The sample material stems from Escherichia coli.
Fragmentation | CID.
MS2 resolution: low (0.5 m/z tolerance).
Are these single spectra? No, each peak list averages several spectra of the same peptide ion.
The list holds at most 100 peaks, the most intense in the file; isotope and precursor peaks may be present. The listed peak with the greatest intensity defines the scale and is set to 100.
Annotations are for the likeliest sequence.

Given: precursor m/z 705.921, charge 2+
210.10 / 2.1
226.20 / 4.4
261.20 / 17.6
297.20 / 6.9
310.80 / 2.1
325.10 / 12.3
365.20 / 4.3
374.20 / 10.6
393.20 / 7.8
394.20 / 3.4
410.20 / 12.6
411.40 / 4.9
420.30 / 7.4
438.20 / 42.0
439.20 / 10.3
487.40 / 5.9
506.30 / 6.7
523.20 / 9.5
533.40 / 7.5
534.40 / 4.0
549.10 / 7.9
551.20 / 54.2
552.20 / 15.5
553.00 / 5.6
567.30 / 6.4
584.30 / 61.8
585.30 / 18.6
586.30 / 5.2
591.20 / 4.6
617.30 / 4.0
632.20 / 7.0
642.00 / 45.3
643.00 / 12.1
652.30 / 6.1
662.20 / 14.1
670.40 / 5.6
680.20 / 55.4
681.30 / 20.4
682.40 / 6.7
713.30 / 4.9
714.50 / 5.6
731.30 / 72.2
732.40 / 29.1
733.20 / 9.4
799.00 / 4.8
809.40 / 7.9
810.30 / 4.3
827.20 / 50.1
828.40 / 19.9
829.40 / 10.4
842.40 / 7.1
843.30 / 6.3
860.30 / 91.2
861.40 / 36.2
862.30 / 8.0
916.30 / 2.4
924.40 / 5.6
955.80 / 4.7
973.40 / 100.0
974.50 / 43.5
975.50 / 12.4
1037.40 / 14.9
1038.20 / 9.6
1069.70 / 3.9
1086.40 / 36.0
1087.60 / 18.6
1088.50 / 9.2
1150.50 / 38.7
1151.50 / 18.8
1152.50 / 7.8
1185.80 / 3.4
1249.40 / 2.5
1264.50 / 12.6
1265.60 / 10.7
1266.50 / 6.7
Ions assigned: [(973.40, "y8"), (860.30, "y7"), (731.30, "y6"), (584.30, "y5"), (680.20, "b7"), (551.20, "b6"), (827.20, "b8"), (642.00, "y11^2+"), (974.50, "y8 isotope"), (438.20, "b5"), (1150.50, "b11"), (861.40, "y7 isotope"), (1086.40, "y9"), (732.40, "y6 isotope"), (681.30, "b7 isotope"), (1151.50, "b11 isotope"), (1087.60, "y9 isotope"), (585.30, "y5 isotope"), (552.20, "b6 isotope"), (1037.40, "b10"), (662.20, "b7-H2O"), (410.20, "a5"), (1264.50, "b12"), (325.10, "b4"), (374.20, "y3"), (439.20, "b5 isotope"), (523.20, "a6"), (809.40, "b8-H2O"), (842.40, "y7-H2O"), (652.30, "a7"), (924.40, "b9"), (670.40, "y12^2+"), (713.30, "y6-H2O")]
Putative peptide: AGPVLLEFPLLNK
Confidence: 99%
Mods: none | Elemental formula: C68H111N15O17 | Monoisotopic mass: 1409.8282 Da | Cleavages seen: 11 of 12 | Protein's organism: Escherichia coli